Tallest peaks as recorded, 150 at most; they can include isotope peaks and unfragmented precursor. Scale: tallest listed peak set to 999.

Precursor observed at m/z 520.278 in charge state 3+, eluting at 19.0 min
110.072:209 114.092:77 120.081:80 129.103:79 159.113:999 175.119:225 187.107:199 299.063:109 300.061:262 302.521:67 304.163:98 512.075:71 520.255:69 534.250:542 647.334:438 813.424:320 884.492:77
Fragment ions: y1 = 175.119, y2 = 304.163, y4 = 534.250, y5 = 647.334, b2 = 187.107, b8 = 813.424, a2 = 159.113
Best candidate: SVGRPSTQVLTEER
How sure: 0.90
Theoretical neutral mass: 1557.8111 Da
Matched intensity: 72%
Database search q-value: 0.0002
Neutral mass: 1557.812 Da
Order taken from the database: S1-V2, G3-Q8, T11-E12

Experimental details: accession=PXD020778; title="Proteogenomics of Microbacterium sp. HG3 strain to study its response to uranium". Material from Microbacterium sp. was analysed. The sample: strain: HG3. The digest was prepared with trypsin. Data acquired on Q Exactive HF.